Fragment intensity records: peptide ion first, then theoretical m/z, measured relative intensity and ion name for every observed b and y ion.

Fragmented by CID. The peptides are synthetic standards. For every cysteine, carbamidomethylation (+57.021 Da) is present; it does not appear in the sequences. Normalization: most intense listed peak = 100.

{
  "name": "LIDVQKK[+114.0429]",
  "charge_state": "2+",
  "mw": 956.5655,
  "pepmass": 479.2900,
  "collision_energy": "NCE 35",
  "msms": [[227.175, 44, "b2"], [261.156, 8, "y1"], [342.202, 29, "b3"], [366.206, 8, "y5^2+"], [389.251, 12, "y2"], [422.748, 21, "y6^2+"], [441.271, 13, "b4"], [517.309, 33, "y3"], [569.329, 6, "b5"], [616.378, 27, "y4"], [697.424, 4, "b6"], [731.405, 100, "y5"], [844.489, 5, "y6"]]
}

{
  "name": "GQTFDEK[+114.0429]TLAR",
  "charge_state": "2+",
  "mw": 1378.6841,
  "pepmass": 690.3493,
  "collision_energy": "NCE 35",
  "msms": [[246.156, 15, "y2"], [287.135, 10, "b3"], [359.240, 15, "y3"], [416.238, 10, "y6^2+"], [434.203, 2, "b4"], [460.288, 47, "y4"], [473.751, 6, "y7^2+"], [547.285, 16, "y8^2+"], [549.230, 6, "b5"], [567.775, 2, "b9^2+"], [597.809, 100, "y9^2+"], [661.839, 10, "y10^2+"], [678.273, 3, "b6"], [702.426, 31, "y5"], [831.468, 41, "y6"], [920.411, 17, "b7"], [946.495, 68, "y7"], [1021.458, 8, "b8"], [1093.564, 51, "y8"], [1134.543, 14, "b9"], [1194.611, 34, "y9"], [1205.580, 15, "b10"]]
}

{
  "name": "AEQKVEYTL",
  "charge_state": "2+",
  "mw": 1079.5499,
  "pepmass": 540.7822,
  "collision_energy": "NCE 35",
  "msms": [[201.087, 18, "b2"], [233.150, 31, "y2"], [329.146, 10, "b3"], [376.713, 2, "y6^2+"], [396.213, 45, "y3"], [424.711, 5, "b7^2+"], [440.742, 23, "y7^2+"], [457.241, 14, "b4"], [475.235, 100, "b8^2+"], [505.264, 5, "y8^2+"], [525.255, 13, "y4"], [556.309, 20, "b5"], [624.324, 7, "y5"], [685.352, 77, "b6"], [752.419, 20, "y6"], [848.415, 62, "b7"], [880.477, 44, "y7"], [949.463, 38, "b8"]]
}

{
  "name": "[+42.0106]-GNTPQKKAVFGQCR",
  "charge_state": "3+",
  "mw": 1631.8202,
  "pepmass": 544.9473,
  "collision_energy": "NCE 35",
  "msms": [[175.119, 3, "y1"], [214.082, 6, "b2"], [315.130, 15, "b3"], [334.672, 9, "b6^2+"], [335.150, 4, "y2"], [383.687, 5, "y6^2+"], [398.719, 3, "b7^2+"], [412.183, 4, "b4"], [419.205, 4, "y7^2+"], [434.238, 20, "b8^2+"], [463.208, 13, "y3"], [483.772, 21, "b9^2+"], [520.230, 56, "y4"], [557.306, 2, "b10^2+"], [585.817, 2, "b11^2+"], [649.846, 2, "b12^2+"], [659.856, 97, "y11^2+"], [667.298, 100, "y5"], [668.336, 40, "b6"], [710.380, 10, "y12^2+"], [729.862, 3, "b13^2+"], [766.366, 27, "y6"], [767.401, 13, "y13^2+"], [796.431, 11, "b7"], [837.404, 13, "y7"], [867.468, 2, "b8"], [965.499, 1, "y8"], [966.537, 2, "b9"]]
}

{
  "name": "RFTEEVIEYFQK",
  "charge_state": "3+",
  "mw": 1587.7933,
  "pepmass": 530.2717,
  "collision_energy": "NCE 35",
  "msms": [[304.177, 6, "b2"], [332.158, 6, "b5^2+"], [357.676, 35, "y5^2+"], [381.693, 53, "b6^2+"], [414.219, 100, "y6^2+"], [422.240, 24, "y3"], [438.235, 65, "b7^2+"], [463.753, 29, "y7^2+"], [502.756, 94, "b8^2+"], [584.288, 24, "b9^2+"], [585.303, 71, "y4"], [657.822, 24, "b10^2+"], [663.310, 59, "b5"], [714.346, 94, "y5"], [716.853, 6, "y11^2+"], [721.851, 41, "b11^2+"], [762.378, 100, "b6"], [827.430, 53, "y6"], [875.462, 18, "b7"]]
}

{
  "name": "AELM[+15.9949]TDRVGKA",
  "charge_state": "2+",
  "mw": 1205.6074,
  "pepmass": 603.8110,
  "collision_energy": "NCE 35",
  "msms": [[201.087, 14, "b2"], [218.150, 5, "y2"], [275.171, 11, "y3"], [314.171, 16, "b3"], [374.240, 5, "y4"], [447.229, 11, "y8^2+"], [461.206, 14, "b4"], [495.240, 19, "b9^2+"], [503.771, 100, "y9^2+"], [530.341, 62, "y5"], [559.287, 41, "b10^2+"], [562.254, 5, "b5"], [568.292, 35, "y10^2+"], [645.368, 14, "y6"], [677.281, 8, "b6"], [746.416, 30, "y7"], [833.382, 19, "b7"], [893.451, 11, "y8"], [932.451, 27, "b8"], [989.472, 30, "b9"], [1006.535, 5, "y9"]]
}

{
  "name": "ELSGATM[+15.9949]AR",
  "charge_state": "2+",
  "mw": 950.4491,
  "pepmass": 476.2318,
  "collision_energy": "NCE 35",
  "msms": [[175.119, 11, "y1"], [243.134, 11, "b2"], [246.156, 12, "y2"], [283.142, 2, "y5^2+"], [311.652, 11, "y6^2+"], [330.166, 3, "b3"], [355.169, 36, "y7^2+"], [393.191, 17, "y3"], [458.225, 100, "b5"], [494.239, 55, "y4"], [559.272, 3, "b6"], [565.276, 11, "y5"], [622.298, 18, "y6"], [709.330, 29, "y7"], [777.345, 2, "b8"]]
}

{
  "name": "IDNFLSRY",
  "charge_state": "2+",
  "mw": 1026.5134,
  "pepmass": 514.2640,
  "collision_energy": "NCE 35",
  "msms": [[182.081, 35, "y1"], [229.118, 29, "b2"], [338.182, 14, "y2"], [343.161, 17, "b3"], [400.208, 8, "y6^2+"], [423.727, 100, "b7^2+"], [425.214, 98, "y3"], [457.722, 52, "y7^2+"], [490.230, 53, "b4"], [538.298, 90, "y4"], [603.314, 30, "b5"], [685.367, 30, "y5"], [690.346, 6, "b6"], [799.410, 75, "y6"], [846.447, 47, "b7"], [914.437, 19, "y7"]]
}